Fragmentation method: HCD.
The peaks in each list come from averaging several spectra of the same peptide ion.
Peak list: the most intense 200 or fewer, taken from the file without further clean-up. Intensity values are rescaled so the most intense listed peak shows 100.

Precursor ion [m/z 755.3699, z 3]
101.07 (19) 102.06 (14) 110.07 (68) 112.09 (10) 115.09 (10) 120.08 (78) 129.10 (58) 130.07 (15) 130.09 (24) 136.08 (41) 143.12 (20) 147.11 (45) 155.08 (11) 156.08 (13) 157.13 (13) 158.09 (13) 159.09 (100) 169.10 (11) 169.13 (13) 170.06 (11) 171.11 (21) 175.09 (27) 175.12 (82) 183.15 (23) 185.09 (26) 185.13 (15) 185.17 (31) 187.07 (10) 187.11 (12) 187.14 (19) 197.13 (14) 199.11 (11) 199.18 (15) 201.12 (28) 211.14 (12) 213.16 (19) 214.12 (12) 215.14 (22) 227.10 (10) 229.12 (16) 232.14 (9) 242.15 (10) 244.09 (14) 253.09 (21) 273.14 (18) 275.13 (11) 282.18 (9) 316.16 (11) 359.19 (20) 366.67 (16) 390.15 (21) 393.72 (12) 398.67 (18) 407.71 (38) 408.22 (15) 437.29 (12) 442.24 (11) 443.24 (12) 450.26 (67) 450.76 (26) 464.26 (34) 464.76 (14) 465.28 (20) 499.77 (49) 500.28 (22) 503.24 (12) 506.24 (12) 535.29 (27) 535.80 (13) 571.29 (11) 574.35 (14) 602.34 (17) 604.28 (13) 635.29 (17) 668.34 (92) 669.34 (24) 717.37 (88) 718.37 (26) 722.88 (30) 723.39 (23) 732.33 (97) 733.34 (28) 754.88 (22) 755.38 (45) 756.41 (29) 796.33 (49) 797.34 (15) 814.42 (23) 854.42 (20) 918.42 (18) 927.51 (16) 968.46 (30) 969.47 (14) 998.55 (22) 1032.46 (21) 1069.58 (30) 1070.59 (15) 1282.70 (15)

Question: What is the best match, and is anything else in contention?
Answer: ITIHHDPIAAVNWPEM[Oxidation]TM[Oxidation]R
How sure: 0.99

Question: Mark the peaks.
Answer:
mz,ion
102.06,immonium E
110.07,immonium H
112.09,immonium R-NH3
158.09,y1-NH3
159.09,immonium W
175.12,y1
187.14,a2
197.13,b2-H2O
215.14,b2
242.15,AAV internal
282.18,PIA internal
359.19,b6²⁺
366.67,y6-CH4SO²⁺
390.15,HHD internal
398.67,y6²⁺
407.71,b7²⁺
408.22,b7²⁺+i
437.29,a4
464.26,b8²⁺
464.76,b8²⁺+i
465.28,b4
499.77,b9²⁺
500.28,b9²⁺+i
503.24,IHHD internal
506.24,y4-CH4SO
535.29,b10²⁺
535.80,b10²⁺+i
574.35,a5
602.34,b5
635.29,y5-CH4SO
717.37,b6
718.37,b6+i
732.33,y6-CH4SO
733.34,y6-CH4SO+i
755.38,prec³⁺
796.33,y6
797.34,y6+i
814.42,b7
918.42,y7-CH4SO
927.51,b8
998.55,b9
1032.46,y8-CH4SO
1069.58,b10
1070.59,b10+i
1282.70,b12

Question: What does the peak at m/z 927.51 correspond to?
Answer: m/z 927.51 represents b8, namely the first 8 residues (ITIHHDPI), charge 1+.